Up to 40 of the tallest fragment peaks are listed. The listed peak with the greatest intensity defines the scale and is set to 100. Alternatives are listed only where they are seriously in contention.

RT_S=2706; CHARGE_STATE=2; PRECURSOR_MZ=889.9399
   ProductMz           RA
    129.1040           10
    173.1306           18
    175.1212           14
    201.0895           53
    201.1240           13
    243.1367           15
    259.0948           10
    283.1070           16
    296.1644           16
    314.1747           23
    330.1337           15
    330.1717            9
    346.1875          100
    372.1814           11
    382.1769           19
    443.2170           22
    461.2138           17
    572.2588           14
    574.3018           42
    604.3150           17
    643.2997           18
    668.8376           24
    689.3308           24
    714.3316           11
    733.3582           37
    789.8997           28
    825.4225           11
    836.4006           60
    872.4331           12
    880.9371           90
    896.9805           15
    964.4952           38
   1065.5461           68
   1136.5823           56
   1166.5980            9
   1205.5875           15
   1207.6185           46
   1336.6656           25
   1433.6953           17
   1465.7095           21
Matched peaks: y1 175.1212, y3 346.1875, y4 461.2138, y5 574.3018, y6 689.3308, y7 836.4006, y8 964.4952, y9 1065.5461, y10 1136.5823, y11 1207.6185, y11^2+ 604.3150, y12 1336.6656, y12^2+ 668.8376, y13 1465.7095, y13^2+ 733.3582, y14^2+ 789.8997, y15^2+ 825.4225, b2 201.0895, b3 314.1747, b4 443.2170, b5 572.2588, b6 643.2997, b11 1205.5875, b13 1433.6953, b3-H2O 296.1644, precursor-H2O^2+ 880.9371, int IE 243.1367, int EE 259.0948, int EEA 330.1337, int IEE 372.1814
Sequences that fit: {"EAIEEAATKFDIDGNR": "99%"}
Modifications: none | Precursor mass error: +9.5 ppm | Matched intensity: 88% | Backbone bonds with an ion: 14 of 15 | Precursor neutral mass: 1777.865 Da | Order not shown by the fragments: G14-N15

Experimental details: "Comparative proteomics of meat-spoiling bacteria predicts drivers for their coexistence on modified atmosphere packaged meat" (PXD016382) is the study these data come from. The digestion used trypsin. Instrument and fragmentation method: Q Exactive HF-X, HCD.